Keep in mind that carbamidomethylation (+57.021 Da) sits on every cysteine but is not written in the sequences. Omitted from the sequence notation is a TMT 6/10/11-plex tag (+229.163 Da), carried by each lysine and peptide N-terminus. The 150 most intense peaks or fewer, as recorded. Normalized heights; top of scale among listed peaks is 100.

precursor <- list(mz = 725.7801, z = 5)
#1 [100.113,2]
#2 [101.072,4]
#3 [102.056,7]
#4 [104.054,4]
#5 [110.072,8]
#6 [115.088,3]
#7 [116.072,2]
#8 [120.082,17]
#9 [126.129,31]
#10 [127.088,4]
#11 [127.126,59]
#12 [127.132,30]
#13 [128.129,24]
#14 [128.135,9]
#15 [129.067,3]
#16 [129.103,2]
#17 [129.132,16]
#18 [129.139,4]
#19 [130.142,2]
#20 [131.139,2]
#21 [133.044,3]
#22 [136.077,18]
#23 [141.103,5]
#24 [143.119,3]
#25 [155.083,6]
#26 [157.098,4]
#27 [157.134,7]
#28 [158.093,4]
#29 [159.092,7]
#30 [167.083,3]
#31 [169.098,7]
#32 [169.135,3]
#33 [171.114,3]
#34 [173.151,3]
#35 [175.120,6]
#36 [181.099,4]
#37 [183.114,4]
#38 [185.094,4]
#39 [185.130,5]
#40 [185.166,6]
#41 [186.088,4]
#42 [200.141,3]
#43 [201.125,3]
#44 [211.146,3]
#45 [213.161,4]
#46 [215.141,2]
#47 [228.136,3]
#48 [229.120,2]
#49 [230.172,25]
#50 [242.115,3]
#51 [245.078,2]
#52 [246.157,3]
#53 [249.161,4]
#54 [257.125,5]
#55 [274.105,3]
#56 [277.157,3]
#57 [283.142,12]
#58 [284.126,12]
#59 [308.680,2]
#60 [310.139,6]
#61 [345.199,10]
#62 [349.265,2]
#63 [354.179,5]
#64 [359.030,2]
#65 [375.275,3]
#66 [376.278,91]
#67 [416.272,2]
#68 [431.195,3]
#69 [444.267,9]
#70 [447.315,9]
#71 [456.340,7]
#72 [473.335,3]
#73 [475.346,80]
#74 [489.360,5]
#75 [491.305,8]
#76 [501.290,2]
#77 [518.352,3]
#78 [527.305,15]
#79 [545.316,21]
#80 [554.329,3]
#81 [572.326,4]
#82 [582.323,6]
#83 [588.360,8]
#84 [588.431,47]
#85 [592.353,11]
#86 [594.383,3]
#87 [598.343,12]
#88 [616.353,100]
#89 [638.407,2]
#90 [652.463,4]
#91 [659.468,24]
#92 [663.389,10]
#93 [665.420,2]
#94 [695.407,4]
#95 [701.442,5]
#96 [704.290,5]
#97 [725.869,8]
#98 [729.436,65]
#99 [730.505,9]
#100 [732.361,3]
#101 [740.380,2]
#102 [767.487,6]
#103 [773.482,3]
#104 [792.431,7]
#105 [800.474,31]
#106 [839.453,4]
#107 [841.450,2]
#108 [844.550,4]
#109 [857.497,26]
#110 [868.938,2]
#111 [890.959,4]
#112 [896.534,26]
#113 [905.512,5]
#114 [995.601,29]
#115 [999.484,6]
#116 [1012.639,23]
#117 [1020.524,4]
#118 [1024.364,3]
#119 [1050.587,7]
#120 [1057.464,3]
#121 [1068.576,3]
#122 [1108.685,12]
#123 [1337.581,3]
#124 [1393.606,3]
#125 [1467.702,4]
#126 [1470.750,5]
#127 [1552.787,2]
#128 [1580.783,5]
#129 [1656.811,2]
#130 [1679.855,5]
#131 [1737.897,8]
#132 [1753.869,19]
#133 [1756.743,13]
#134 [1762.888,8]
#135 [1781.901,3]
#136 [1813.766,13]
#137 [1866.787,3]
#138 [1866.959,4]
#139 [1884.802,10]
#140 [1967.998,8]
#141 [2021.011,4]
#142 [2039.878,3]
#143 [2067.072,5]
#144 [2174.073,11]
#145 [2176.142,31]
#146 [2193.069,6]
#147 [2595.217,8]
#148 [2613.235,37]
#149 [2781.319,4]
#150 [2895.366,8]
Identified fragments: int. AG-CO at 101.072 | E immonium at 102.056 | M immonium at 104.054 | F immonium at 120.082 | reporter ion at 126.129 | int. GP-CO at 127.088 | reporter ion at 127.126 | reporter ion at 127.132 | reporter ion at 128.129 | reporter ion at 128.135 | int. AG at 129.067 | reporter ion at 129.132 | reporter ion at 129.139 | reporter ion at 130.142 | reporter ion at 131.139 | int. PA-CO at 141.103 | int. GP at 155.083 | int. PS-CO at 157.098 | int. AI-CO at 157.134 | int. AN-CO at 158.093 | int. PS-H2O at 167.083 | int. PA at 169.098 | int. VT-H2O at 183.114 | int. PS at 185.094 | int. AI at 185.130 | int. LV-CO at 185.166 | int. AN at 186.088 | int. VT at 201.125 | int. LP at 211.146 | int. LV at 213.161 | int. TL at 215.141 | intact tag at 230.172 | int. GPS at 242.115 | int. ANA at 257.125 | int. SEG at 274.105 | int. PAN at 283.142 | int. PAD at 284.126 | b1 at 345.199 | int. PANA at 354.179 | y1 at 376.278 | a2 at 416.272 | int. EGML at 431.195 | b2 at 444.267 | y2 at 475.346 | b3-H2O at 527.305 | b3 at 545.316 | a4 at 588.360 | y3 at 588.431 | b4-H2O at 598.343 | b4 at 616.353 | y4 at 659.468 | a5 at 701.442 | b5 at 729.436 | y5 at 730.505 | b6 at 800.474 | y6 at 844.550 | b7 at 857.497 | y15-NH3(2+) at 868.938 | y8-NH3 at 995.601 | y8 at 1012.639 | y12 at 1470.750 | y14 at 1656.811 | y15 at 1753.869 | y16 at 1866.959 | y17 at 1967.998 | y18 at 2067.072 | b24-H2O at 2595.217 | b24 at 2613.235 | b26 at 2781.319 | b27 at 2895.366
Sequence: DVTAIAGPSSEGMLVTLPADFSADPANAALVK + a potassium ion in place of a proton (+37.956 Da) (site open)
Reliability: 90%
Source protein: ABC-type transporter, periplasmic component: HAAT family (livK1, Q0K8G3)
Location: 257-288
Observed mass: 3623.864 Da

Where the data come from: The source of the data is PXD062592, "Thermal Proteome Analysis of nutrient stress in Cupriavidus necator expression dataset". Organism of origin: Cupriavidus necator H16. The sample: strain: H16; material: cells. Digested with trypsin. Acquisition instrument: Q Exactive. Fragment m/z values are singly charged equivalents where a charge could be assigned, and as recorded otherwise.